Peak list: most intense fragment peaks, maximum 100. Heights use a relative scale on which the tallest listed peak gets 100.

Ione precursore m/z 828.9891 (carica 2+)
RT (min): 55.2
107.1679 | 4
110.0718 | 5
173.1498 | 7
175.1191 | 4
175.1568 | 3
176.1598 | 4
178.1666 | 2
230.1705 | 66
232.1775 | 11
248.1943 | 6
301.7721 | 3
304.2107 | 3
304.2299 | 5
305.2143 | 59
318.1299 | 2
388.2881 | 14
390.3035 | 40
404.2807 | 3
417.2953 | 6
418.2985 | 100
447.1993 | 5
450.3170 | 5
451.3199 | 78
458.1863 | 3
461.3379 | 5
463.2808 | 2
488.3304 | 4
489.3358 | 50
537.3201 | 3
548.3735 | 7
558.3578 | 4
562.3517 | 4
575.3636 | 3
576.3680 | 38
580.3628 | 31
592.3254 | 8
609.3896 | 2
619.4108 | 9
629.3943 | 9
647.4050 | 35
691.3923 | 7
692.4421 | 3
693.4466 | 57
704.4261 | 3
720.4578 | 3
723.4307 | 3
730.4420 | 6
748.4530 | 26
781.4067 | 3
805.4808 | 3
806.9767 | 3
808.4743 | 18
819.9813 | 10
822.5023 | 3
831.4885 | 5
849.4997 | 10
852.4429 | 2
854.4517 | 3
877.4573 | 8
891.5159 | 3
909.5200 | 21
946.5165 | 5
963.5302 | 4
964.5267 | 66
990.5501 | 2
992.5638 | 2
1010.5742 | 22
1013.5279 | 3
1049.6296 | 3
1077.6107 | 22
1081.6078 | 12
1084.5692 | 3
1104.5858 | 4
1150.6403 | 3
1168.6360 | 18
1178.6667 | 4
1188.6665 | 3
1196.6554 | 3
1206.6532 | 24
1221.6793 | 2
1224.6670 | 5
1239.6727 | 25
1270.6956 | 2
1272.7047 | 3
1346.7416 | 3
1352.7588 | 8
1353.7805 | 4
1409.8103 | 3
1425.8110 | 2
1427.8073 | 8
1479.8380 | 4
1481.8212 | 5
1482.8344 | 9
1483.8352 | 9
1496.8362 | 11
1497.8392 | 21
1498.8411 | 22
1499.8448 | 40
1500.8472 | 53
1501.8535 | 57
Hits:
#1 [TMTpro]-LASATTDLEK[TMTpro], 0.99
Chemical formula: C60[13C]14H127N13[15N]4O24
Monoisotopic mass: 1655.9591 Da
Mass error: +2.7 ppm
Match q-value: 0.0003
Residues the ladder does not order: none
Peak assignments: 305.2143 cleaved tag | 318.1299 internal TTD | 390.3035 a1 | 418.2985 b1 | 451.3199 y1 | 461.3379 a2 | 489.3358 b2 | 548.3735 a3 | 558.3578 b3-H2O | 562.3517 y2-H2O | 576.3680 b3 | 580.3628 y2 | 619.4108 a4 | 629.3943 b4-H2O | 647.4050 b4 | 693.4466 y3 | 720.4578 a5 | 730.4420 b5-H2O | 748.4530 b5 | 808.4743 y4 | 819.9813 p-H2O²⁺ | 831.4885 b6-H2O | 849.4997 b6 | 891.5159 y5-H2O | 909.5200 y5 | 946.5165 b7-H2O | 964.5267 b7 | 992.5638 y6-H2O | 1010.5742 y6 | 1077.6107 b8 | 1081.6078 y7 | 1168.6360 y8 | 1178.6667 a9 | 1206.6532 b9 | 1239.6727 y9

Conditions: Species of origin: Arabidopsis thaliana. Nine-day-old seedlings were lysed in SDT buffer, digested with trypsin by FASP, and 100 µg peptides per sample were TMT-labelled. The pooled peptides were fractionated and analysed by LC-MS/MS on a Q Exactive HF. Recorded for this sample: material: seedlings; medium: MS solid medium. The protease here was trypsin. Acquisition details: instrument Q Exactive HF, fragmentation HCD.